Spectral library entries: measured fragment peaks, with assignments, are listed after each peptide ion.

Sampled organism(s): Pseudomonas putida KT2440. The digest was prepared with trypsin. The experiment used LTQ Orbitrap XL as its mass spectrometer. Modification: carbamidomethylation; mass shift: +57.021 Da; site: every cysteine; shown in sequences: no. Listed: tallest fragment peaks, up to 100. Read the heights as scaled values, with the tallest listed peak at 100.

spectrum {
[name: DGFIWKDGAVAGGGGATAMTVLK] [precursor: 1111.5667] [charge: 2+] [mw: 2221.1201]
|mz|abundance|annotation|
|:---|:---|:---|
|260.196|15|y2|
|315.183|11|int. WK|
|320.124|71|b3|
|433.209|37|b4|
|460.311|5|y4|
|521.083|100||
|619.286|22|b5|
|802.425|12|y18^2|
|862.407|11|b7|
|895.458|35|y19^2|
|990.459|5|b9|
|1054.057|11|y22^2|
|1054.546|10||
|1062.553|36|y12|
|1089.551|5|b10|
|1102.545|11|precursor-18^2|
|1103.065|11|precursor-17^2|
|1133.593|64|y13|
|1134.611|17||
|1232.675|30|y14|
|1360.708|36|y16|
|1475.747|51|y17|
|1603.843|14|y18|
|1789.930|19|y19|
}
Reliability: near certain, 99%